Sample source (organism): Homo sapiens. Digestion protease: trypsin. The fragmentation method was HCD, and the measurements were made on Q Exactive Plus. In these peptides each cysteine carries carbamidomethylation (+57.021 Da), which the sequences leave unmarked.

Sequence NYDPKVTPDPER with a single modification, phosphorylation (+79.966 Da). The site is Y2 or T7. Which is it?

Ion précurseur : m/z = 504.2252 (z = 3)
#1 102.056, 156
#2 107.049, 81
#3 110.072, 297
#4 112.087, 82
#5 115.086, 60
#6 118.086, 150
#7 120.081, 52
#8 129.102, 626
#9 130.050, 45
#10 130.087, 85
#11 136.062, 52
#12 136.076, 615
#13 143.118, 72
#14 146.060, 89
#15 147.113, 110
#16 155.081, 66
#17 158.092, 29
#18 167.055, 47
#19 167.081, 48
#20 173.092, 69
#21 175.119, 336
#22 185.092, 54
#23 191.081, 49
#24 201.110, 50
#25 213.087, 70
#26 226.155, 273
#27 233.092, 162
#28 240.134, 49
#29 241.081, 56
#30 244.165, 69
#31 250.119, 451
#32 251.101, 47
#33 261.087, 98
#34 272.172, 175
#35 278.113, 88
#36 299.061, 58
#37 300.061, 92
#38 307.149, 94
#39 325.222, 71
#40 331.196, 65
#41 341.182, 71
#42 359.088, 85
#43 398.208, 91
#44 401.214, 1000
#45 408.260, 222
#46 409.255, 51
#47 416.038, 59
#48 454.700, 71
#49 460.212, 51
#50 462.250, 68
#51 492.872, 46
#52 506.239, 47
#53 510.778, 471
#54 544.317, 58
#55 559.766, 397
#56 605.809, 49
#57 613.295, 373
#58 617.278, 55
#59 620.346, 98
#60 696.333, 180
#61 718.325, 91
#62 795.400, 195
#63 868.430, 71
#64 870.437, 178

The modification is on T7: NYDPKVT(+79.97)PDPER. The evidence from b2 at 278.113, y9²⁺ at 559.766 and y10²⁺ at 617.278 fits T7 and not Y2.

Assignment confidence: very high
Fragment annotation: y1 = 175.12, y3 = 401.21, y3²⁺ = 201.11, y5 = 613.30, y5²⁺ = 307.15, y9²⁺ = 559.77, y10²⁺ = 617.28, b2 = 278.11, y1-NH3 = 158.09, y6-H3PO4 = 696.33, y7-H3PO4 = 795.40, y7-H3PO4²⁺ = 398.21, y8-H3PO4²⁺ = 462.25, y9-H3PO4²⁺ = 510.78, b2-NH3 = 261.09, a2 = 250.12, int. DP-CO = 185.09, int. DP = 213.09, int. PK = 226.16, int. PKV = 325.22, int. DPK = 341.18, int. PKVT(+79.97) = 506.24, immonium E = 102.06, immonium R-NH3 = 112.09, immonium Y = 136.08